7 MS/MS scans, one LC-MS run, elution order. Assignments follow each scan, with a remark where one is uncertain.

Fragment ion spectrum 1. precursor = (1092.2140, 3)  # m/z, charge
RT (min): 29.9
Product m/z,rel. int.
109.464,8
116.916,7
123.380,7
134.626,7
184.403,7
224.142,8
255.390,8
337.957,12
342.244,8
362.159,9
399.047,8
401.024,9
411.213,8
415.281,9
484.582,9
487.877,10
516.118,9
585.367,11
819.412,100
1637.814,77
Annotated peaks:
y14^2+ 819.41
b14 1637.81
y3-17 342.24
Top hit: QTQFLFTVIDNQTTGTNYENMKFGHVIK
Confidence: 0.60

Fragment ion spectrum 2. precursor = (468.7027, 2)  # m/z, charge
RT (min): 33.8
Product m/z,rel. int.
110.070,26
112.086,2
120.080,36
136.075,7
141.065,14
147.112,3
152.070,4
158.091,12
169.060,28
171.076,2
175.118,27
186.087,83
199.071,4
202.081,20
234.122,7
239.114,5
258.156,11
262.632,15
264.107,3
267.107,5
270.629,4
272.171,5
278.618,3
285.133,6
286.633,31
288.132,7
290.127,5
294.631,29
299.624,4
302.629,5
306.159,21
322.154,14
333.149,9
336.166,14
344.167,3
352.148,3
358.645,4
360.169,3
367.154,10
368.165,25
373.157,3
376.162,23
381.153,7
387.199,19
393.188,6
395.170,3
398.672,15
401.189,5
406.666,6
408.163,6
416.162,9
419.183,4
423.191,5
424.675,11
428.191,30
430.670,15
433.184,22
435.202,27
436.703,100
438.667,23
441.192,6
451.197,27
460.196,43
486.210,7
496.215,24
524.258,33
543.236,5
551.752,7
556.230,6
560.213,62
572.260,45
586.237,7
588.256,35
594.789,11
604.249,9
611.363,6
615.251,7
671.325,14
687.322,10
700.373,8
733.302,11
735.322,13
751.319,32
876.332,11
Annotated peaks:
y1 175.12
y2 322.15
y3 451.20
y4 604.25
y4^2+ 302.63
y5 751.32
y5^2+ 376.16
y6^2+ 433.18
b2 186.09
b4 486.21
b5 615.25
y2-64 258.16
y3-64 387.20
y4-18 586.24
y4-64^2+ 270.63
y5-64 687.32
y5-18 733.30
y5-18^2+ 367.15
y6-17^2+ 424.68
b2-17 169.06
a2 158.09
p-64^2+ 436.70
imm(H) 110.07
imm(R-17) 112.09
imm(F) 120.08
Top hit: ANFH(ox)EM(ox)R
Confidence: 0.75

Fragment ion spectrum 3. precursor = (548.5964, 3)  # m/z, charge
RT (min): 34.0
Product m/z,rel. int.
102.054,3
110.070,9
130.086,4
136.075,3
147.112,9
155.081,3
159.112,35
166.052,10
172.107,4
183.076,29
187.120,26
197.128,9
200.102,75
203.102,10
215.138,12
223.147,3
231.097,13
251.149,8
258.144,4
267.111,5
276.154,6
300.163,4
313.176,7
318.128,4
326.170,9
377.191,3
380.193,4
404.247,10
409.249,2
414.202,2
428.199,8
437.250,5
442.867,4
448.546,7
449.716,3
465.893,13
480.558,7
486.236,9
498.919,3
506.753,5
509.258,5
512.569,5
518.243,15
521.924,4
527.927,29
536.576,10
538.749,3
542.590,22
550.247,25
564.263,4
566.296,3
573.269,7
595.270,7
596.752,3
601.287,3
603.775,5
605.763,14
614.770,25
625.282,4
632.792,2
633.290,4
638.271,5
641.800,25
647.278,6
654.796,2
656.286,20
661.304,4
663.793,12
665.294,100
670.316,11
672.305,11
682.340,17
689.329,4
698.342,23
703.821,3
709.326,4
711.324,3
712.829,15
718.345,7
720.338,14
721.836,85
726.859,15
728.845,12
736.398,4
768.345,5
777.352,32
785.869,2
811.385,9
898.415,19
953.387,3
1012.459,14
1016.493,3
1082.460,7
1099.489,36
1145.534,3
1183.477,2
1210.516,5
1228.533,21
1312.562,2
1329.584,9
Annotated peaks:
y1 147.11
y2 276.15
y3 404.25
y5 682.34
y6 811.39
y7 898.42
y7^2+ 449.72
y8 1012.46
y9 1099.49
y9^2+ 550.25
y10 1228.53
y10^2+ 614.77
y11 1329.58
y11^2+ 665.29
y12^2+ 721.84
y13^2+ 785.87
b2 200.10
y1-17 130.09
y2-18 258.14
y9-17 1082.46
y10-18 1210.52
y10-18^2+ 605.76
y11-17 1312.56
y11-18^2+ 656.29
y12-18^2+ 712.83
y13-17^2+ 777.35
b2-17 183.08
a2 172.11
int. IT-18 197.13
int. TE-28 203.10
int. IT 215.14
int. TE 231.10
int. TES 318.13
imm(E) 102.05
imm(Y) 136.08
Top hit: AQITESNSEYDKEK picked at isotope +2
Confidence: 0.99

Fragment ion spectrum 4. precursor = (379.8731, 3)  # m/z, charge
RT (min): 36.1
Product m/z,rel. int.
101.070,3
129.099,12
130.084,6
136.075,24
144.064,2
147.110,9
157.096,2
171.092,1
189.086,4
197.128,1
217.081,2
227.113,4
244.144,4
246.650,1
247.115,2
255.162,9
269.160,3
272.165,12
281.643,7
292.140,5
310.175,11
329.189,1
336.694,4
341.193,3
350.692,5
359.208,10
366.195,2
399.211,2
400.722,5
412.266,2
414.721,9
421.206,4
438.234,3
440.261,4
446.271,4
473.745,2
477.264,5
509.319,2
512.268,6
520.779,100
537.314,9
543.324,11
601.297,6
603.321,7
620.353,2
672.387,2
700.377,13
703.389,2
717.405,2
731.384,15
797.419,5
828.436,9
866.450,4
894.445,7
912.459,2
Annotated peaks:
y1 147.11
y2 310.18
y3 438.23
y4 601.30
y6 797.42
y6^2+ 399.21
y7^2+ 477.26
y8^2+ 520.78
b3 341.19
b5 537.31
b5^2+ 269.16
b6 700.38
b6^2+ 350.69
b7 828.44
b7^2+ 414.72
y1-17 130.08
y3-17 421.21
y8-17^2+ 512.27
a2 157.10
a5 509.32
a6 672.39
int. PV 197.13
int. SRPV 440.26
imm(Q) 101.07
imm(Y) 136.08
Top hit: PSRPVYQYK
Confidence: 0.98

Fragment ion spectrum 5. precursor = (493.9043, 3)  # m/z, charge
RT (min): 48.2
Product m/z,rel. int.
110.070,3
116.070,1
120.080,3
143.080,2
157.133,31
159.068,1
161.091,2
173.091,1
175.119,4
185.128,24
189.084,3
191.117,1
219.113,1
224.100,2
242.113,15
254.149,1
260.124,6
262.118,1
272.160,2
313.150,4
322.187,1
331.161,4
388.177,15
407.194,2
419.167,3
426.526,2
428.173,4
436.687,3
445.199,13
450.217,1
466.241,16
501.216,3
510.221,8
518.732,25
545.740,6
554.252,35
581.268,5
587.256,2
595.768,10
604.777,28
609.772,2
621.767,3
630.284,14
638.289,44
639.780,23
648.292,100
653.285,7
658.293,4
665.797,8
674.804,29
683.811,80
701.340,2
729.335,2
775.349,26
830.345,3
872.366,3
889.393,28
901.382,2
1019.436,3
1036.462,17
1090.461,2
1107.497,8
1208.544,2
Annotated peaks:
y1 175.12
y2 322.19
y4 466.24
y5 581.27
y6 638.29
y7 775.35
y7^2+ 388.18
y8 889.39
y8^2+ 445.20
y9 1036.46
y9^2+ 518.73
y10 1107.50
y10^2+ 554.25
y11 1208.54
y11^2+ 604.78
y12^2+ 648.29
y13^2+ 683.81
b2 185.13
b3 272.16
b9^2+ 450.22
y8-17 872.37
y8-17^2+ 436.69
y9-17 1019.44
y9-17^2+ 510.22
y10-17 1090.46
y10-17^2+ 545.74
y11-18^2+ 595.77
y12-17^2+ 639.78
y13-18^2+ 674.80
b3-18 254.15
a2 157.13
int. TA 173.09
int. AF-28 191.12
int. AF 219.11
int. AST-18 242.11
int. AST 260.12
int. FN 262.12
int. ASTA 331.16
int. STAF 407.19
imm(H) 110.07
imm(F) 120.08
Top hit: IASTAFNHGDGSFR
Confidence: 0.75

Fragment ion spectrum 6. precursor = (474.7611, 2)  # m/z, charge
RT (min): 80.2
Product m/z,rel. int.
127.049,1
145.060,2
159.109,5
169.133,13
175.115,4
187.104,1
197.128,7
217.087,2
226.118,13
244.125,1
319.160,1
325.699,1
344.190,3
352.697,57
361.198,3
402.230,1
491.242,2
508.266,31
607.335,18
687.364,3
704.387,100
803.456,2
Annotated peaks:
y2 361.20
y3 508.27
y4 607.34
y5 704.39
y5^2+ 352.70
y6 803.46
y6^2+ 402.23
b2 145.06
y3-17 491.24
y5-17 687.36
b2-18 127.05
b3-18 226.12
int. VP-28 169.13
int. VP 197.13
Top hit: GSVPVFWR picked at isotope +1
Confidence: 0.99

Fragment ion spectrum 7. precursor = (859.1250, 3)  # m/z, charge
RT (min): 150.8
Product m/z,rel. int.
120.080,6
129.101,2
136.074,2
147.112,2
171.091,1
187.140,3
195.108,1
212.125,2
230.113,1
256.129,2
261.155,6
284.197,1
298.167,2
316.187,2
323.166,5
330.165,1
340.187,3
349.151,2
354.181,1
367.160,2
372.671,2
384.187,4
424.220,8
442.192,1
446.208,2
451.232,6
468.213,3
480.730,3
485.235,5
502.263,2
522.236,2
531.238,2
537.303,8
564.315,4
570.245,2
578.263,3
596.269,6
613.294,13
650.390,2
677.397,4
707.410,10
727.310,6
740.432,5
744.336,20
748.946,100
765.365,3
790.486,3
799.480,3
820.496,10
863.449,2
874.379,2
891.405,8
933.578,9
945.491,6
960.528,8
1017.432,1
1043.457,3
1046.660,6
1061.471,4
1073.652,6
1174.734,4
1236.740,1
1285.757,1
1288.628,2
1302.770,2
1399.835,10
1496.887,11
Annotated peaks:
y1 147.11
y2 261.16
y3 424.22
y4 537.30
y5 650.39
y6 707.41
y7 820.50
y8 933.58
y9 1046.66
y10 1174.73
y11 1302.77
y12 1399.84
y13 1496.89
y13^2+ 748.95
y14^2+ 799.48
b2 256.13
b3 384.19
b4 485.24
b5 613.29
b6 744.34
b7 891.41
y1-18 129.10
y11-17 1285.76
y13-17^2+ 740.43
b3-17 367.16
b4-17 468.21
b5-17 596.27
b6-17 727.31
b7-17 874.38
b9-18 1061.47
int. TQ 230.11
int. ILG 284.20
int. PQQ 354.18
int. PPQQ 451.23
int. PPQQL 564.32
int. PPQQLI 677.40
imm(F) 120.08
imm(Y) 136.07
Top hit: (+26)-QTQTQMFSTPPQQLILGIIYNK
Confidence: 0.85

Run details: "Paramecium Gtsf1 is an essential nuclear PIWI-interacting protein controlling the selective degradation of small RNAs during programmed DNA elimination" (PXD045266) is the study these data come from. The sample was prepared from Paramecium triaurelia. Anti-FLAG M2 agarose IP of whole-cell lysates; on-bead TCEP/MMTS reduction-alkylation and trypsin digestion; nano-LC RP-18 (0-35% ACN, 160 min) on an Orbitrap Elite with data-dependent MS/MS; label-free quantification. Recorded for this sample: strain: 51; material: whole cells; time: about 1.5 h before onset of autogamy; extract: anti-FLAG immunoprecipitation. Cleavage enzyme: trypsin. Acquisition was done on LTQ Orbitrap Elite.